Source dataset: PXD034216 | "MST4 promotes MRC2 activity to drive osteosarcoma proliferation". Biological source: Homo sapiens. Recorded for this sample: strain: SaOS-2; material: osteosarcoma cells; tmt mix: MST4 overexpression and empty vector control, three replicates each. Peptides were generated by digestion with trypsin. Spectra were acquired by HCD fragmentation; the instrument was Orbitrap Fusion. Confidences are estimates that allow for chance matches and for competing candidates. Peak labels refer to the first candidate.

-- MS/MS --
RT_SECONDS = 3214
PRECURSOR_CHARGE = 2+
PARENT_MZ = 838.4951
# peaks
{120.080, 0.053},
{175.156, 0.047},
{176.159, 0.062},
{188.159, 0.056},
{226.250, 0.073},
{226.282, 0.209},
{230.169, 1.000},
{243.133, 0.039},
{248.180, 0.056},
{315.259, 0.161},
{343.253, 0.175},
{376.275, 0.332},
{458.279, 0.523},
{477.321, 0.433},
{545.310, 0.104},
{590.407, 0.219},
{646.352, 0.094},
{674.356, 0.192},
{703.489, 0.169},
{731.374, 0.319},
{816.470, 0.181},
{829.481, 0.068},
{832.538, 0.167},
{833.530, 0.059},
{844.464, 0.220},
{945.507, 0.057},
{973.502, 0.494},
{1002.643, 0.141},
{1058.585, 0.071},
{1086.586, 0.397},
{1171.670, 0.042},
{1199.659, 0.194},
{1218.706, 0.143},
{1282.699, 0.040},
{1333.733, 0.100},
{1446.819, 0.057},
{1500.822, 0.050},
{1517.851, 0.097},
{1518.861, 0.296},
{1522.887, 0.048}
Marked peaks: 230.169: cleaved tag | 458.279: b2 | 973.502: b7 | 477.321: y2 | 1086.586: b8 | 376.275: y1 | 731.374: b5 | 844.464: b6 | 590.407: y3 | 1199.659: b9 | 674.356: b4 | 816.470: a6 | 343.253: b1 | 703.489: y4 | 832.538: y5 | 315.259: a1 | 1218.706: y9 | 1002.643: y7 | 545.310: b3 | 1333.733: y10 | 1058.585: a8 | 829.481: p-H2O(2+) | 945.507: a7 | 1171.670: a9 | 1282.699: b10-H2O | 243.133: IE internal
ID: [TMT6plex]-LDSEGIELITK[TMT6plex]
Match confidence: 0.99
Modifications: a TMT 6/10/11-plex tag on the N-terminus and a TMT 6/10/11-plex tag on K11
Formula: C69[13C]8H132N14[15N]2O24
Monoisotopic mass: 1674.9809 Da
Precursor mass error: -3.2 ppm
Bonds covered: 10 of 10
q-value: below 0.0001
Species: Homo sapiens
Measured neutral mass: 1674.976 Da
Order not shown by the fragments: none